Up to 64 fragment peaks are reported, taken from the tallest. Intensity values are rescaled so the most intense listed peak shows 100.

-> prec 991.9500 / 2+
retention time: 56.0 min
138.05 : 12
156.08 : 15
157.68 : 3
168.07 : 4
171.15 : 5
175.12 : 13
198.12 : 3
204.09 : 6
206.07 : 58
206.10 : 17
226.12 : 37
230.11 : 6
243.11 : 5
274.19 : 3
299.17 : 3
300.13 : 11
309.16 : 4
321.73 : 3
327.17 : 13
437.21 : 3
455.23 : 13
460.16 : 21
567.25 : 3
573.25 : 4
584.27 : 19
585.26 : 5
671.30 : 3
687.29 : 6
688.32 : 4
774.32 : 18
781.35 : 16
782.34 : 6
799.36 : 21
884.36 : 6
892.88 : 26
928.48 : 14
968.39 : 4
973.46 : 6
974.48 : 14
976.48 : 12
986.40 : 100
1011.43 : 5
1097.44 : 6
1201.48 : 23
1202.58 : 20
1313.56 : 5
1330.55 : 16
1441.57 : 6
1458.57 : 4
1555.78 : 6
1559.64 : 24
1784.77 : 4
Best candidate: VVPQTQESQPDSNLC[+57.0215]GSH
ID confidence: 99%
Other contenders: none in contention
Molecular formula: C80H127N25O32S
Matched intensity: 61%
Bonds covered: 13 of 17
Precursor neutral mass: 1981.885 Da
Identified fragments: 156.08 -> y1; 171.15 -> a2; 198.12 -> internal-PQ-28; 226.12 -> internal-PQ; 230.11 -> internal-QT; 243.11 -> y2; 300.13 -> y3; 309.16 -> internal-PQT-18; 327.17 -> internal-PQT; 455.23 -> internal-PQTQ; 460.16 -> y4; 573.25 -> y5; 584.27 -> internal-PQTQE; 671.30 -> internal-PQTQES; 687.29 -> y6; 774.32 -> y7; 884.36 -> y16-17^2; 892.88 -> y16^2; 968.39 -> y9-18; 986.40 -> y9; 1097.44 -> y10-17; 1201.48 -> y11; 1330.55 -> y12; 1441.57 -> y13-17; 1458.57 -> y13; 1559.64 -> y14; 1784.77 -> y16

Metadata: This sample is of Homo sapiens origin. Conditions of this sample: strain: OVISE; material: cultured cells; genotype: ARID1A mutant with tet-inducible wild-type ARID1A; treatment: doxycycline (ARID1A induction); dose: 1 µg/ml; time: 96 h; medium: RPMI 1640 with 10% fetal calf serum. The fragmentation method was HCD.